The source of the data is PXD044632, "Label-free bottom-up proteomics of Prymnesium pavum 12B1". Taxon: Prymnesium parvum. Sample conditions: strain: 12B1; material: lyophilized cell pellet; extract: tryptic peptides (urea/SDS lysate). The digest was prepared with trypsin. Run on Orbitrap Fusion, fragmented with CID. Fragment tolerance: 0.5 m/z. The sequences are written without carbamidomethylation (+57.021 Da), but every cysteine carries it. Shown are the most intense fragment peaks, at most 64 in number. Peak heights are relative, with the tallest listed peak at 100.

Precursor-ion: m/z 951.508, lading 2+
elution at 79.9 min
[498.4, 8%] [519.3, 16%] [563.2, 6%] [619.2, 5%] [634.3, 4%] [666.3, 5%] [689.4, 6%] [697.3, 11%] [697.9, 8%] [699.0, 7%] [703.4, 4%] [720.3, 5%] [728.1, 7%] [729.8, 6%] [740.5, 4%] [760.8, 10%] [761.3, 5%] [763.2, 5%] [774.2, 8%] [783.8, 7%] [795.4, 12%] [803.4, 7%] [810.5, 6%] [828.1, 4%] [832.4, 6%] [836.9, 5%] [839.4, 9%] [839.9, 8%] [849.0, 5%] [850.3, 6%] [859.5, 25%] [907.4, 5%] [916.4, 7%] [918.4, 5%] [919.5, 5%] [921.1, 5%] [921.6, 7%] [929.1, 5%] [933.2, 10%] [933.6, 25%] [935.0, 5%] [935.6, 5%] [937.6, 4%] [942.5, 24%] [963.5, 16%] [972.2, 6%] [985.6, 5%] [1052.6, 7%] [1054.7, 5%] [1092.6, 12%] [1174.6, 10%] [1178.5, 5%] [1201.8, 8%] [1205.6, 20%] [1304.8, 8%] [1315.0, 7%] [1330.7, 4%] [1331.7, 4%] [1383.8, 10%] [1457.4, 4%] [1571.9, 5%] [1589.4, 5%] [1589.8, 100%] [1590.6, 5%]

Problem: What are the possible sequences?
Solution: {"ALKPSTVLELSEDGTSVR": 0.99}

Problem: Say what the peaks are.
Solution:
- y5, 519.3
- y6, 634.3
- b7, 697.3
- y13^2, 703.4
- y7, 763.2
- y15^2, 795.4
- b8, 810.5
- y8-H2O, 832.4
- y8, 850.3
- y16^2, 859.5
- b9-H2O, 921.6
- prec-H2O^2, 942.5
- y9, 963.5
- b10, 1052.6
- y10, 1092.6
- y11, 1205.6
- y12, 1304.8
- b13, 1383.8
- y15, 1589.8

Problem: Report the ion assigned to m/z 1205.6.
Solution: m/z 1205.6 is assigned as y11, that is, the last 11 residues (LELSEDGTSVR), charge 1+.

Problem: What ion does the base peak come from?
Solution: The ion observed at m/z 1589.8 is y15. It represents the last 15 residues (PSTVLELSEDGTSVR), charge 1+.

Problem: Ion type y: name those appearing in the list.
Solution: y5, y6, y7, y8, y9, y10, y11, y12, y13, y15 and y16.

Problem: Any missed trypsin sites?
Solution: None were missed.